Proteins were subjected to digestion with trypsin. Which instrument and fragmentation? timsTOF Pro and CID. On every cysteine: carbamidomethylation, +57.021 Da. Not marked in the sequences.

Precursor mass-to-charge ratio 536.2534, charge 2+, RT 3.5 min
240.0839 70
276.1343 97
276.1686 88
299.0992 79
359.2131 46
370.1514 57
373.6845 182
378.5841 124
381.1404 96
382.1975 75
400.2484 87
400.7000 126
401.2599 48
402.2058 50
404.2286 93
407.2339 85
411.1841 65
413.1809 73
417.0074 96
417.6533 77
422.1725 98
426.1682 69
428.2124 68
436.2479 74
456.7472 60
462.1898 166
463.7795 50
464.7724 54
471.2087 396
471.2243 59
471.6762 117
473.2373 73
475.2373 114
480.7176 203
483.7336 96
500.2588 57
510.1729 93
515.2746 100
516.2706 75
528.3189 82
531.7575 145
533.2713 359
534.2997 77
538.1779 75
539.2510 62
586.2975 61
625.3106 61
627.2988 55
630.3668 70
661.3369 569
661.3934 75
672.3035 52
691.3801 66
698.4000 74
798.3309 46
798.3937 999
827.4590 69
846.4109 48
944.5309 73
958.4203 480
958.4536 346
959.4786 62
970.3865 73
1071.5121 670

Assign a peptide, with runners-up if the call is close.
- ICHQEQTR [99%]

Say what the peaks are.
276.1686 [y2]; 404.2286 [y3]; 533.2713 [y4]; 661.3369 [y5]; 798.3937 [y6]; 958.4203 [y7]; 411.1841 [b3]; 1071.5121 [precursor]

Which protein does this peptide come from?
DNA damage-binding protein 1a (DDB1A, Q9M0V3), residues 718 to 725 (not unique: other genes encoding it, 4).

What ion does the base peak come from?
The annotation at m/z 798.3937 is y6, which stands for the last 6 residues (HQEQTR), charge 1+.

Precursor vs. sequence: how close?
The error is -0.4 ppm relative to the theoretical m/z of 536.2536.

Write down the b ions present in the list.
b3.